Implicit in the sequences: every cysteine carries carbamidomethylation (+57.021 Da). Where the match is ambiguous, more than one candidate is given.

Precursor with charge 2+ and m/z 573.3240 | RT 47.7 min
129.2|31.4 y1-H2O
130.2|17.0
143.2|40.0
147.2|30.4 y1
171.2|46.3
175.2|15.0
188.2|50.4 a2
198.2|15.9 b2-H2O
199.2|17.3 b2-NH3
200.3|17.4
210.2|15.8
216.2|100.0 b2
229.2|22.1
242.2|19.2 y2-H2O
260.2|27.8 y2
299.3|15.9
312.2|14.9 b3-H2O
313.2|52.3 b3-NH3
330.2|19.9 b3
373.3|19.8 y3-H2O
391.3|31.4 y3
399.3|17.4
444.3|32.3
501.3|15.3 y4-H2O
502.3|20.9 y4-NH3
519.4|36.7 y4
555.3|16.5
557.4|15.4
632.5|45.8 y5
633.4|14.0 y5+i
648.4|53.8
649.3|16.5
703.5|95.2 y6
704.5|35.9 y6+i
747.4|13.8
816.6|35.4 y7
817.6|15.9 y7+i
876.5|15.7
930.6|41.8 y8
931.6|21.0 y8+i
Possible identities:
- NTNIAIQMIK (prob. 0.99)
PTMs: none | Molecular formula: C49H88N14O15S | Precursor error: +5.2 ppm | Cleavages seen: 8 of 9 | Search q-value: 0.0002 | Source protein: Uncharacterized protein (Tb05.26K5.220, Q57ZW9) | Location: 43-52 | Organism: Trypanosoma brucei | Precursor neutral mass: 1144.633 Da | Order not shown by the fragments: N1-T2

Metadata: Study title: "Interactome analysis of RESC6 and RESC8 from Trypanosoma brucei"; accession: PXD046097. Sample: Trypanosoma brucei. Sample details: strain: procyclic form 29-13; material: mitochondrial extract; extract: streptavidin pulldown of biotinylated proteins; genotype: RESC6-TurboID, RESC14 RNAi. Enzyme: trypsin. Peptides were fragmented with HCD and the spectra were recorded on Orbitrap Fusion Lumos. The fragment scans are low resolution (about ±0.5 m/z).